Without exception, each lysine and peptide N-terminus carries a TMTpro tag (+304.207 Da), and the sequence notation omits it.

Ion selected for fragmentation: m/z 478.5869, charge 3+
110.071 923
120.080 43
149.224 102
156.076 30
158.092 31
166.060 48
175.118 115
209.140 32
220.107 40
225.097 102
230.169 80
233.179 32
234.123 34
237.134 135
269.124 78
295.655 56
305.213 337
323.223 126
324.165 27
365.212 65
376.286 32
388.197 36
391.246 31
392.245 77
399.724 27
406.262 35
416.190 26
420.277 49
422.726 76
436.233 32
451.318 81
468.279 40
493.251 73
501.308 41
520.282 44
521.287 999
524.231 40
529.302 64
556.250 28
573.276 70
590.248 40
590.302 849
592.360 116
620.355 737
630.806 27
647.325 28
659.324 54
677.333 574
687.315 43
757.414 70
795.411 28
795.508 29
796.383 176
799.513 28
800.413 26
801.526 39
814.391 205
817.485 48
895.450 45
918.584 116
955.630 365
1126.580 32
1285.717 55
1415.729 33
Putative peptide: TDVHSPGNFR [high]
Explained intensity: 74% | Bonds covered: 8 of 9 | Protein: Neprilysin (Mme, Q61391) | Location: 709-718 | Protein's organism: Mus musculus
Labelled peaks:
175.12,y1
436.23,y3
493.25,y4
590.30,y5
295.66,y5++
677.33,y6
814.39,y7
406.26,b1
521.29,b2
620.36,b3
757.41,b4
422.73,b5++
158.09,y1-NH3
573.28,y5-NH3
659.32,y6-H2O
796.38,y7-H2O
895.45,y8-H2O
592.36,a3
209.14,VH-CO internal
225.10,HS internal
237.13,VH internal
269.12,PGN internal
324.17,VHS internal
416.19,PGNF internal
110.07,H immonium
120.08,F immonium
305.21,whole tag

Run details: The biological material was derived from Mus musculus. Recorded for this sample: strain: C57BL/6J; genotype: wild type; mixed in run: ages 6, 15, 24 and 30 months. The protein sample was treated with trypsin for digestion. Data were collected on Orbitrap Fusion Lumos.